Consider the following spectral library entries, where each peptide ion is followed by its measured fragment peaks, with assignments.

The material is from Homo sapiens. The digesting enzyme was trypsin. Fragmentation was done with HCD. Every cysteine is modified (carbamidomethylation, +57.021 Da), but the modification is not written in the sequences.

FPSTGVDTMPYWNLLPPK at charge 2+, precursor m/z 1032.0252
mz 120.082 | rel_int 4 | label F immonium
mz 129.103 | rel_int 2 | label y1-H2O
mz 147.113 | rel_int 4 | label y1
mz 159.092 | rel_int 5 | label W immonium
mz 213.125 | rel_int 2
mz 217.135 | rel_int 6 | label a2
mz 226.156 | rel_int 3 | label y2-H2O
mz 244.167 | rel_int 21 | label y2
mz 245.130 | rel_int 5 | label b2
mz 268.130 | rel_int 3
mz 301.131 | rel_int 2 | label internal WN
mz 323.209 | rel_int 3 | label y3-H2O
mz 332.162 | rel_int 4 | label b3
mz 341.220 | rel_int 100 | label y3
mz 343.162 | rel_int 2 | label internal PSTG
mz 397.188 | rel_int 2
mz 414.226 | rel_int 2
mz 415.199 | rel_int 3 | label b4-H2O
mz 433.210 | rel_int 2 | label b4
mz 442.233 | rel_int 6 | label internal PSTGV
mz 447.206 | rel_int 3 | label internal PYW
mz 454.305 | rel_int 4 | label y4
mz 462.233 | rel_int 3
mz 557.259 | rel_int 6 | label internal PSTGVD
mz 561.236 | rel_int 7
mz 561.315 | rel_int 2
mz 562.249 | rel_int 3
mz 589.299 | rel_int 4 | label b6
mz 658.309 | rel_int 3
mz 674.331 | rel_int 9 | label internal PYWNL
mz 691.815 | rel_int 2
mz 692.314 | rel_int 2
mz 704.329 | rel_int 6 | label b7
mz 770.390 | rel_int 3
mz 771.347 | rel_int 2
mz 787.421 | rel_int 7 | label internal PYWNLL
mz 789.336 | rel_int 3
mz 805.376 | rel_int 6 | label b8
mz 848.414 | rel_int 2
mz 918.418 | rel_int 4
mz 936.414 | rel_int 9 | label b9
mz 938.436 | rel_int 2
mz 958.999 | rel_int 4
mz 1010.999 | rel_int 2
mz 1021.452 | rel_int 2
mz 1069.505 | rel_int 3
mz 1070.526 | rel_int 2
mz 1127.629 | rel_int 15 | label y9
mz 1196.534 | rel_int 4 | label b11
mz 1258.681 | rel_int 4 | label y10
mz 1359.712 | rel_int 4 | label y11
mz 1474.745 | rel_int 5 | label y12
mz 1475.759 | rel_int 6 | label y12 13C
mz 1497.673 | rel_int 2
mz 1574.824 | rel_int 2
mz 1575.790 | rel_int 3
mz 1610.763 | rel_int 2
mz 1630.858 | rel_int 2
mz 1631.832 | rel_int 4
mz 1722.827 | rel_int 3 | label b15
mz 1723.825 | rel_int 4 | label b15 13C
mz 1731.884 | rel_int 2 | label y15
mz 1732.891 | rel_int 3 | label y15 13C
mz 1818.911 | rel_int 2 | label y16
Conf.: very strong, 99%

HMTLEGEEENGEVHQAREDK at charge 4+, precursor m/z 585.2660
mz 102.055 | rel_int 100 | label E immonium
mz 110.072 | rel_int 23 | label H immonium
mz 129.103 | rel_int 11 | label y1-H2O
mz 130.050 | rel_int 16
mz 133.127 | rel_int 17
mz 141.066 | rel_int 13
mz 143.118 | rel_int 5
mz 159.077 | rel_int 10
mz 187.072 | rel_int 27
mz 193.109 | rel_int 9
mz 199.108 | rel_int 10
mz 215.139 | rel_int 14
mz 227.103 | rel_int 10
mz 241.082 | rel_int 15
mz 243.134 | rel_int 31
mz 254.150 | rel_int 14
mz 269.107 | rel_int 29 | label b2
mz 282.145 | rel_int 16
mz 298.103 | rel_int 5
mz 370.156 | rel_int 18 | label b3
mz 383.191 | rel_int 5
mz 411.187 | rel_int 27
mz 442.223 | rel_int 12 | label y7^2+
mz 465.225 | rel_int 18 | label b4-H2O
mz 483.238 | rel_int 33 | label b4
mz 491.757 | rel_int 13 | label y8^2+
mz 557.273 | rel_int 11
mz 563.271 | rel_int 26
mz 563.606 | rel_int 42
mz 598.676 | rel_int 65
mz 599.010 | rel_int 80
mz 601.293 | rel_int 11 | label y5-NH3
mz 612.281 | rel_int 28 | label b5
mz 618.316 | rel_int 11 | label y5
mz 633.295 | rel_int 12 | label y11-NH3^2+
mz 636.703 | rel_int 14
mz 641.809 | rel_int 32 | label y11^2+
mz 642.804 | rel_int 12
mz 651.291 | rel_int 5 | label b6-H2O
mz 669.302 | rel_int 30 | label b6
mz 697.325 | rel_int 17 | label y12-H2O^2+
mz 697.827 | rel_int 19 | label y12-H2O^2+ 13C
mz 706.329 | rel_int 22 | label y12^2+
mz 706.832 | rel_int 34 | label y12^2+ 13C
mz 746.377 | rel_int 12 | label y6
mz 752.848 | rel_int 5
mz 761.842 | rel_int 12 | label y13-H2O^2+
mz 762.344 | rel_int 14 | label y13-NH3^2+
mz 770.852 | rel_int 22 | label y13^2+
mz 771.352 | rel_int 27 | label y13^2+ 13C
mz 784.455 | rel_int 10
mz 784.963 | rel_int 12
mz 796.368 | rel_int 5
mz 798.339 | rel_int 23 | label b7
mz 822.441 | rel_int 5
mz 823.395 | rel_int 11
mz 844.403 | rel_int 12
mz 848.990 | rel_int 9
mz 849.479 | rel_int 9
mz 863.879 | rel_int 13 | label y15^2+
mz 883.436 | rel_int 15 | label y7
mz 897.505 | rel_int 15
mz 898.013 | rel_int 22
mz 927.383 | rel_int 11 | label b8
Conf.: very strong, 99%

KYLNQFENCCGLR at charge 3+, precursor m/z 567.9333
mz 101.071 | rel_int 12 | label Q immonium
mz 102.055 | rel_int 13 | label E immonium
mz 120.081 | rel_int 100 | label F immonium
mz 129.103 | rel_int 22
mz 133.043 | rel_int 11 | label C(cam) immonium
mz 136.076 | rel_int 8 | label Y immonium
mz 137.116 | rel_int 8
mz 173.129 | rel_int 16
mz 175.119 | rel_int 18 | label y1
mz 183.113 | rel_int 7
mz 201.123 | rel_int 13
mz 202.082 | rel_int 53
mz 212.139 | rel_int 6
mz 226.082 | rel_int 7
mz 231.113 | rel_int 6
mz 240.134 | rel_int 7
mz 243.109 | rel_int 8 | label internal NQ
mz 277.118 | rel_int 6 | label internal FE
mz 282.181 | rel_int 7
mz 301.151 | rel_int 7
mz 311.208 | rel_int 7
mz 333.147 | rel_int 7 | label y5^2+
mz 339.209 | rel_int 10
mz 345.225 | rel_int 32 | label y3
mz 366.690 | rel_int 10
mz 405.250 | rel_int 15 | label b3
mz 466.241 | rel_int 11
mz 493.284 | rel_int 14
mz 497.269 | rel_int 7
mz 502.266 | rel_int 11 | label b4-NH3
mz 505.255 | rel_int 36 | label y4
mz 519.294 | rel_int 7 | label b4
mz 536.323 | rel_int 15
mz 590.328 | rel_int 10
mz 606.367 | rel_int 14
mz 610.353 | rel_int 9
mz 617.827 | rel_int 12
mz 630.326 | rel_int 18 | label b5-NH3
mz 647.352 | rel_int 34 | label b5
mz 664.327 | rel_int 9
mz 665.281 | rel_int 29 | label y5
mz 674.370 | rel_int 16
mz 699.848 | rel_int 16
mz 749.383 | rel_int 12
mz 756.372 | rel_int 11
mz 762.302 | rel_int 12 | label y6-NH3
mz 776.479 | rel_int 9
mz 779.328 | rel_int 55 | label y6
mz 780.462 | rel_int 8
mz 794.420 | rel_int 11 | label b6
mz 799.905 | rel_int 10
mz 800.417 | rel_int 8
mz 802.937 | rel_int 7
mz 833.492 | rel_int 31
mz 837.483 | rel_int 24
mz 873.335 | rel_int 9
mz 877.480 | rel_int 8
mz 878.466 | rel_int 6
mz 890.356 | rel_int 9 | label y7-H2O
mz 891.348 | rel_int 22 | label y7-NH3
mz 908.371 | rel_int 32 | label y7
mz 923.470 | rel_int 6 | label b7
mz 932.565 | rel_int 8
mz 1055.425 | rel_int 7
Conf.: very strong, 99%

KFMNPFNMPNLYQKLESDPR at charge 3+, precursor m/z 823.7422
mz 120.081 | rel_int 3 | label F immonium
mz 129.103 | rel_int 9
mz 136.076 | rel_int 4 | label Y immonium
mz 175.119 | rel_int 7 | label y1
mz 212.103 | rel_int 2 | label internal NP
mz 239.150 | rel_int 1
mz 240.134 | rel_int 1
mz 254.162 | rel_int 1 | label y2-H2O
mz 255.144 | rel_int 3 | label y2-NH3
mz 272.172 | rel_int 100 | label y2
mz 276.170 | rel_int 2 | label b2
mz 325.187 | rel_int 1 | label internal PNL
mz 329.163 | rel_int 1
mz 359.171 | rel_int 2 | label internal NPF
mz 407.211 | rel_int 2 | label b3
mz 476.233 | rel_int 2
mz 504.227 | rel_int 5 | label b4-NH3
mz 521.254 | rel_int 2 | label b4
mz 573.289 | rel_int 3
mz 603.273 | rel_int 2 | label y5
mz 604.266 | rel_int 1
mz 667.821 | rel_int 1 | label b11^2+
mz 701.345 | rel_int 1
mz 716.358 | rel_int 3 | label y6
mz 730.384 | rel_int 1 | label y12^2+
mz 844.457 | rel_int 2 | label y7
mz 862.401 | rel_int 1 | label b7-NH3
mz 864.405 | rel_int 1
mz 879.419 | rel_int 2 | label b7
mz 933.975 | rel_int 2 | label b15^2+
mz 934.471 | rel_int 3 | label b15^2+ 13C
mz 972.514 | rel_int 2 | label y8
mz 974.980 | rel_int 3 | label y16^2+
mz 975.485 | rel_int 4 | label y16^2+ 13C
mz 993.439 | rel_int 1 | label b8-NH3
mz 998.502 | rel_int 1 | label b16^2+
mz 1010.459 | rel_int 4 | label b8
mz 1090.527 | rel_int 1 | label b18-H2O^2+
mz 1091.016 | rel_int 3 | label b18-NH3^2+
mz 1097.524 | rel_int 1 | label y18^2+
mz 1099.526 | rel_int 12 | label b18^2+
mz 1100.026 | rel_int 18 | label b18^2+ 13C
mz 1135.576 | rel_int 2 | label y9
mz 1188.591 | rel_int 4
mz 1221.562 | rel_int 2 | label b10
mz 1319.638 | rel_int 1
mz 1334.641 | rel_int 2 | label b11
mz 1459.756 | rel_int 2 | label y12
mz 1497.704 | rel_int 2 | label b12
mz 1498.709 | rel_int 2 | label b12 13C
mz 1625.768 | rel_int 2 | label b13
mz 1677.797 | rel_int 3
mz 1678.802 | rel_int 3
Conf.: very strong, 99%